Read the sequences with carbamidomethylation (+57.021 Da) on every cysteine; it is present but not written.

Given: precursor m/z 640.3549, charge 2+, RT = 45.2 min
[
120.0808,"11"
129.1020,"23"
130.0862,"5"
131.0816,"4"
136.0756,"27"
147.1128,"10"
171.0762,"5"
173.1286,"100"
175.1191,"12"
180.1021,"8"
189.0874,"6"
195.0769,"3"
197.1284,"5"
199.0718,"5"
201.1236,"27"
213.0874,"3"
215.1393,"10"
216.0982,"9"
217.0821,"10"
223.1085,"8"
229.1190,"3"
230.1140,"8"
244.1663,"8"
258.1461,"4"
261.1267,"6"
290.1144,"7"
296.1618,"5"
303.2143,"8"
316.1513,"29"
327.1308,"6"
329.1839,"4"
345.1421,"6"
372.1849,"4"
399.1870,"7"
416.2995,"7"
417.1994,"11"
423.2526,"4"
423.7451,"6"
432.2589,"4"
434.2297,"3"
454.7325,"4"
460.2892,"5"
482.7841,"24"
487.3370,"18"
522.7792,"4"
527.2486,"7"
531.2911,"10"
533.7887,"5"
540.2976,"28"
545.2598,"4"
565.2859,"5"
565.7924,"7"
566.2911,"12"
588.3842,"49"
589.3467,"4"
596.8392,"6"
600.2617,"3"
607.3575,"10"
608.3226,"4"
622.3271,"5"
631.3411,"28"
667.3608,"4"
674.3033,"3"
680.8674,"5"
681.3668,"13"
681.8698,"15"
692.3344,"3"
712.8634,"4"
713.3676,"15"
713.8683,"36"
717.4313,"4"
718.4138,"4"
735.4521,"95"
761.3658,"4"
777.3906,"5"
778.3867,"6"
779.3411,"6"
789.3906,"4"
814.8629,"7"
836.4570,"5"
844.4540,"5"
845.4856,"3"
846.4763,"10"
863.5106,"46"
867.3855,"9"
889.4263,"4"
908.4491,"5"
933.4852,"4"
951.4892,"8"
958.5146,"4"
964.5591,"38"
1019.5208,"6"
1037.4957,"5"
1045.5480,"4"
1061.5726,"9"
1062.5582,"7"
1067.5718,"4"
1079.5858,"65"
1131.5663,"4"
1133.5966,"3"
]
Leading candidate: SLDTQFTALRK
Posterior probability: 99%
Modifications: none | Formula: C56H94N16O18 | Calculated monoisotopic mass: 1278.6932 Da | Error: +1.6 ppm | Matched intensity: 61% | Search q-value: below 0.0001 | Measured neutral mass: 1278.695 Da | Order not fixed by the main ion series: none
Matched peaks: y1 at 147.11, y2 at 303.21, y3 at 416.30, y4 at 487.34, y5 at 588.38, y6 at 735.45, y7 at 863.51, y7²⁺ at 432.26, y8 at 964.56, y8²⁺ at 482.78, y9 at 1079.59, y9²⁺ at 540.30, y10²⁺ at 596.84, b2 at 201.12, b3 at 316.15, b4 at 417.20, b5 at 545.26, b10 at 1133.60, y1-H2O at 129.10, y1-NH3 at 130.09, y7-H2O²⁺ at 423.25, y7-NH3²⁺ at 423.75, y9-H2O at 1061.57, y9-NH3 at 1062.56, y9-H2O²⁺ at 531.29, b4-H2O at 399.19, b5-H2O at 527.25, a2 at 173.13, internal-DT-CO at 189.09, internal-DT-H2O at 199.07, internal-DT at 217.08, internal-LD at 229.12, internal-TQ at 230.11, internal-DTQ-H2O at 327.13, internal-DTQ at 345.14, immonium F at 120.08

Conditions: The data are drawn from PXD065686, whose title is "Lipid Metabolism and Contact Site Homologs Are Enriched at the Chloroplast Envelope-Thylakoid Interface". In terms of species, the sample is from Lathyrus oleraceus. Conditions of this sample: material: chloroplast membrane fraction; extract: sucrose gradient membrane fraction, in-gel tryptic digest. Digestion protease: trypsin. The spectra were recorded on Orbitrap Eclipse.